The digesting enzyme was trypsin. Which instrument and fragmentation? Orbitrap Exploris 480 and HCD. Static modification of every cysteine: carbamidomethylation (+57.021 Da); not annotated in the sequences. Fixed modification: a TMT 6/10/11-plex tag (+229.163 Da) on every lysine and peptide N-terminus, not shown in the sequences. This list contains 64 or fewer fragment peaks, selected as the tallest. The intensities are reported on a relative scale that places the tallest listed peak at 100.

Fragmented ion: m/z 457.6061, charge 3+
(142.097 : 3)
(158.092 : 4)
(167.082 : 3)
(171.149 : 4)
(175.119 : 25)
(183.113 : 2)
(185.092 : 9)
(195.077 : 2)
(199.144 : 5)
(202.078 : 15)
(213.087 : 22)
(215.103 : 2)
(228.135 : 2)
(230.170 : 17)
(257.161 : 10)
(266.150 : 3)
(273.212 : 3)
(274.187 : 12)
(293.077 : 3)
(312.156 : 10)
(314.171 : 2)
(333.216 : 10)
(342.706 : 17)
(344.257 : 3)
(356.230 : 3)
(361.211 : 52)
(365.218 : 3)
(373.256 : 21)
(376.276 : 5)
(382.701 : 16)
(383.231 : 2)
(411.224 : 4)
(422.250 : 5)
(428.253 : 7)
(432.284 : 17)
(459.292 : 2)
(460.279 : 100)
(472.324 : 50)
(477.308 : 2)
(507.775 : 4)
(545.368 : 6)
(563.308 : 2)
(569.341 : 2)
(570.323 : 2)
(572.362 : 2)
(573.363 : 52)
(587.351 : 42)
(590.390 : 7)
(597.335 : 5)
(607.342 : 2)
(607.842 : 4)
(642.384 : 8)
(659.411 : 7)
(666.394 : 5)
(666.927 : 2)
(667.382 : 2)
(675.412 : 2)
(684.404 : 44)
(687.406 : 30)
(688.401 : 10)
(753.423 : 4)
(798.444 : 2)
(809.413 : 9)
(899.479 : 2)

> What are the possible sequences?
#1 MVLNPDVVVR (99%)

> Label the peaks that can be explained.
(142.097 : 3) [?]
(158.092 : 4) [y1-NH3]
(167.082 : 3) [?]
(171.149 : 4) [VV-CO internal]
(175.119 : 25) [y1]
(183.113 : 2) [?]
(185.092 : 9) [PD-CO internal]
(195.077 : 2) [?]
(199.144 : 5) [VV internal]
(202.078 : 15) [?]
(213.087 : 22) [PD internal]
(215.103 : 2) [DV internal]
(228.135 : 2) [LN internal]
(230.170 : 17) [cleaved tag]
(257.161 : 10) [y2-NH3]
(266.150 : 3) [?]
(273.212 : 3) [?]
(274.187 : 12) [y2]
(293.077 : 3) [?]
(312.156 : 10) [PDV internal]
(314.171 : 2) [DVV internal]
(333.216 : 10) [a1]
(342.706 : 17) [y6^2]
(344.257 : 3) [?]
(356.230 : 3) [y3-NH3]
(361.211 : 52) [b1]
(365.218 : 3) [?]
(373.256 : 21) [y3]
(376.276 : 5) [?]
(382.701 : 16) [?]
(383.231 : 2) [?]
(411.224 : 4) [PDVV internal]
(422.250 : 5) [?]
(428.253 : 7) [?]
(432.284 : 17) [a2]
(459.292 : 2) [?]
(460.279 : 100) [b2]
(472.324 : 50) [y4]
(477.308 : 2) [?]
(507.775 : 4) [?]
(545.368 : 6) [a3]
(563.308 : 2) [?]
(569.341 : 2) [y5-H2O]
(570.323 : 2) [y5-NH3]
(572.362 : 2) [?]
(573.363 : 52) [b3]
(587.351 : 42) [y5]
(590.390 : 7) [?]
(597.335 : 5) [?]
(607.342 : 2) [?]
(607.842 : 4) [?]
(642.384 : 8) [?]
(659.411 : 7) [a4]
(666.394 : 5) [y6-H2O]
(666.927 : 2) [?]
(667.382 : 2) [y6-NH3]
(675.412 : 2) [?]
(684.404 : 44) [y6]
(687.406 : 30) [b4]
(688.401 : 10) [?]
(753.423 : 4) [?]
(798.444 : 2) [y7]
(809.413 : 9) [?]
(899.479 : 2) [b6]

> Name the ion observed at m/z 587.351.
What appears at m/z 587.351 is y5, namely the last 5 residues (DVVVR), charge 1+.